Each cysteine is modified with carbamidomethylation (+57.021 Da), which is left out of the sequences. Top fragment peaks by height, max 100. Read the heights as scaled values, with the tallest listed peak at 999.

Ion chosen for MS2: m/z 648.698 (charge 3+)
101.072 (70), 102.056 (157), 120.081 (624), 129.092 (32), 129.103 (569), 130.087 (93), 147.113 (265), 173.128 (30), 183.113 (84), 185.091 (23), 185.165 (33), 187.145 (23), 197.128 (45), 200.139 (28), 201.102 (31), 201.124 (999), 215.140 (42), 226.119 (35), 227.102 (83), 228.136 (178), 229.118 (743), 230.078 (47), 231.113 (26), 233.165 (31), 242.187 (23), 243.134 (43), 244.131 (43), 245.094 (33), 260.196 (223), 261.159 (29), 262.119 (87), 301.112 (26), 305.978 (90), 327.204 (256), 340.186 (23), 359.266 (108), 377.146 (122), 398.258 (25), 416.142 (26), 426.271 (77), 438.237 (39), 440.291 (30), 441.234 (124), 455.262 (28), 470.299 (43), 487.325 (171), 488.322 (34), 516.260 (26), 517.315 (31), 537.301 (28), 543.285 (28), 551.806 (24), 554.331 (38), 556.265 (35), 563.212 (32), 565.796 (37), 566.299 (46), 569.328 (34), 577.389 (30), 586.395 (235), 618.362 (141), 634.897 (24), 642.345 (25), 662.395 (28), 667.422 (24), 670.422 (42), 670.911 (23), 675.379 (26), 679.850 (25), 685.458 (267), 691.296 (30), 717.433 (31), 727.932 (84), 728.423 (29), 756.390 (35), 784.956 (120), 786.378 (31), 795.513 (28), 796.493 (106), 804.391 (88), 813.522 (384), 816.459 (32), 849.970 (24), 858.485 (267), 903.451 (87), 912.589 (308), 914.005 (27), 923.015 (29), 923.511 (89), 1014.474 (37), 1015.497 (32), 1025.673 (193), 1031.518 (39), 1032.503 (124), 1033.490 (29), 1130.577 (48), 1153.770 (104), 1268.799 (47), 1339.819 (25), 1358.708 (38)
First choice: VEFNDADKLVQVVQVIK
Chance of being right: 0.99
PTMs: none; Share of listed intensity explained: 77%; Bonds covered: 16 of 16; Protein match: Electron transfer flavoprotein subunit alpha (etfA3, Q18AQ5); Protein positions: 182-198; Precursor neutral mass: 1943.072 Da
What each peak is:
mz,ion
101.072,immonium Q
102.056,immonium E
120.081,immonium F
129.103,y1-H2O
130.087,y1-NH3
147.113,y1
200.139,internal VQ-CO
201.124,a2
228.136,internal VQ
229.118,b2
230.078,internal ND
242.187,y2-H2O
244.131,internal DK
260.196,y2
262.119,internal FN
301.112,internal NDA
327.204,internal VQV
359.266,y3
377.146,internal FND
416.142,internal NDAD
426.271,internal VQVV
455.262,internal QVVQ
470.299,y4-NH3
487.325,y4
577.389,y10++
586.395,y5
634.897,y11++
670.422,y12++
679.850,b12++
685.458,y6
727.932,y13++
784.956,y14++
796.493,y7-NH3
813.522,y7
849.970,y15-NH3++
858.485,y15++
912.589,y8
914.005,y16-H2O++
923.015,y16++
1025.673,y9
1032.503,b9
1153.770,y10
1268.799,y11
1339.819,y12
1358.708,b12

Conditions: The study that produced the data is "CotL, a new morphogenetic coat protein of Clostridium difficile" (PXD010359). The origin of the sample is Clostridioides difficile 630. Recorded for this sample: strain: 630; material: spores; extract: total spore proteins, urea 8 M. enzyme=trypsin. Recorded with HCD fragmentation (instrument: Q Exactive HF).